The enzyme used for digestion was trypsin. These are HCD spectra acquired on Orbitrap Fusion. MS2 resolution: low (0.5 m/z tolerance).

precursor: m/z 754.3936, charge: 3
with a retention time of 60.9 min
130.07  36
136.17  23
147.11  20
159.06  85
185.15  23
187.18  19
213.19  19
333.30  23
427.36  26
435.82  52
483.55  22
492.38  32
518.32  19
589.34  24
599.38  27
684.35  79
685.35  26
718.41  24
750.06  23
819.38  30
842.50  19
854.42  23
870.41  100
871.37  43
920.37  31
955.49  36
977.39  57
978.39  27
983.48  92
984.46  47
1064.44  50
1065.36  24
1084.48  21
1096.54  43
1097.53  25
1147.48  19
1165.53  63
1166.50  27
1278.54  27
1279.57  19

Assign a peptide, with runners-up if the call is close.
{"ARINTQWLLTSGTTEANAWK": "secure, 99%"}

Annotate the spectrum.
y1 at 147.11, y2 at 333.30, y4 at 518.32, y5 at 589.34, y6 at 718.41, y7 at 819.38, y8 at 920.37, y9 at 977.39, y10 at 1064.44, y11 at 1165.53, y12 at 1278.54, b6 at 684.35, b7 at 870.41, b7++ at 435.82, b8 at 983.48, b8++ at 492.38, b9 at 1096.54, b10++ at 599.38, y1-NH3 at 130.07, y11-H2O at 1147.48, a7 at 842.50, a8 at 955.49, imm W at 159.06, b6 isotope at 685.35, b7 isotope at 871.37, y9 isotope at 978.39, b8 isotope at 984.46, y10 isotope at 1065.36, b9 isotope at 1097.53, y11 isotope at 1166.50, y12 isotope at 1279.57